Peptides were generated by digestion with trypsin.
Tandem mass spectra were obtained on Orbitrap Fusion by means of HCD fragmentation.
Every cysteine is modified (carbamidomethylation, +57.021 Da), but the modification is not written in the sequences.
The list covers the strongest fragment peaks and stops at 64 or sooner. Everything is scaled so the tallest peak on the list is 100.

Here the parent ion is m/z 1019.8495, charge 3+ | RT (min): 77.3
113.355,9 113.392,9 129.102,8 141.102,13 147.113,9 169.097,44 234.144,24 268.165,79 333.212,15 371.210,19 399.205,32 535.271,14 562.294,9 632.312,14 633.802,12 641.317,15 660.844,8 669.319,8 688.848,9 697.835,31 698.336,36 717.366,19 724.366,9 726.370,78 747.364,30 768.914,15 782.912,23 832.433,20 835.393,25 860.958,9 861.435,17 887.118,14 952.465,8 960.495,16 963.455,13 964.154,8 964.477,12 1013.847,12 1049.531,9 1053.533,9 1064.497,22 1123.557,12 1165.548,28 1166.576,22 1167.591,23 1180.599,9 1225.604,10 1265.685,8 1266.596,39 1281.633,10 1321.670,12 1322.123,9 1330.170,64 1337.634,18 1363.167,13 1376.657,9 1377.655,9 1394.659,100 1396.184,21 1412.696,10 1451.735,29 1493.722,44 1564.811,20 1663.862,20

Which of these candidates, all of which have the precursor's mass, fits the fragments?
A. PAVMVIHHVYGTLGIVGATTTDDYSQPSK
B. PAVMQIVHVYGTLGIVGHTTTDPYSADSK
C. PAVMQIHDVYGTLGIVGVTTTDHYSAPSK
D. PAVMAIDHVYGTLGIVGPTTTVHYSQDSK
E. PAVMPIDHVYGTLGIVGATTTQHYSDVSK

E
Counting the matched b and y ions gives 7 for A, 7 for B, 7 for C, 13 for D and 36 for E.

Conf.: 0.99
Identified fragments: 129.102 (y1-H2O), 141.102 (a2), 147.113 (y1), 169.097 (b2), 234.144 (y2), 268.165 (b3), 333.212 (y3), 371.210 (a4), 399.205 (b4), 535.271 (y5), 562.294 (PIDHV internal), 632.312 (b12-H2O 2+), 633.802 (y11 2+), 641.317 (b12 2+), 669.319 (y12 2+), 688.848 (b13-H2O 2+), 697.835 (y13 2+), 698.336 (y6), 717.366 (b14-H2O 2+), 724.366 (b7), 726.370 (b14 2+), 747.364 (y14 2+), 782.912 (b15 2+), 835.393 (y7), 860.958 (b17 2+), 861.435 (b8), 960.495 (b9), 963.455 (y8), 1013.847 (prec-H2O 3+), 1049.531 (y20 2+), 1064.497 (y9), 1123.557 (b10), 1165.548 (y10), 1167.591 (y22 2+), 1266.596 (y11), 1281.633 (b12), 1330.170 (y25 2+), 1337.634 (y12), 1363.167 (b26 2+), 1394.659 (y13), 1412.696 (b27 2+), 1451.735 (b14), 1493.722 (y14), 1564.811 (b15)